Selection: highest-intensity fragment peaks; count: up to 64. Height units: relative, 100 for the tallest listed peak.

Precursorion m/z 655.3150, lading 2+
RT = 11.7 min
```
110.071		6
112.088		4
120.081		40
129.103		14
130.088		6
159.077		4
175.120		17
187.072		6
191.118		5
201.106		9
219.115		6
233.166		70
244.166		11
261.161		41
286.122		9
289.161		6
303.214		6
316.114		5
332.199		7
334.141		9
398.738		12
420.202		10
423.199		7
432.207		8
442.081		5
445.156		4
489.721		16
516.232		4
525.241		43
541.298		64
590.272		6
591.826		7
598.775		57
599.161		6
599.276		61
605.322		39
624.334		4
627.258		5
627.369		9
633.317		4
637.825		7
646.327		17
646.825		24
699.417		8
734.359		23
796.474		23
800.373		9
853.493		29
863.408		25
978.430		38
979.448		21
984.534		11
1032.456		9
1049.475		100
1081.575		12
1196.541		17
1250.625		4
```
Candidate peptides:
1) IFADEEGKMNR [0.99]
Mods: none | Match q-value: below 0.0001 | Organism: Acididesulfobacillus acetoxydans | Observed mass: 1308.615 Da
Peak annotations: imm. R-NH3 at 112.088 | imm. F at 120.081 | internal AD-CO at 159.077 | y1 at 175.120 | internal AD at 187.072 | internal FA-CO at 191.118 | internal FA at 219.115 | a2 at 233.166 | b2 at 261.161 | y2 at 289.161 | internal ADE at 316.114 | b3 at 332.199 | internal FAD at 334.141 | y3 at 420.202 | y7-H2O^2 at 423.199 | y7^2 at 432.207 | internal ADEE at 445.156 | y8^2 at 489.721 | y9-H2O^2 at 516.232 | y9^2 at 525.241 | y10^2 at 598.775 | y10^2 13C at 599.276 | y5 at 605.322 | y6 at 734.359 | y7 at 863.408 | y8 at 978.430 | y9-NH3 at 1032.456 | y9 at 1049.475 | y10 at 1196.541

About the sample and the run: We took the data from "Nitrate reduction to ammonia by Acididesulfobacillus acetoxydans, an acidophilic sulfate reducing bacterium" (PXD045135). The analysed material came from Acididesulfobacillus acetoxydans. Recorded for this sample: strain: DSM 29876; material: cells; medium: anoxic basal medium with glycerol and yeast extract; time: mid-exponential phase; treatment: sulfate as electron acceptor (20 mM sulfate). The proteins had been digested by trypsin. For these measurements the instrument was Orbitrap Exploris 480 and fragmentation was done by HCD.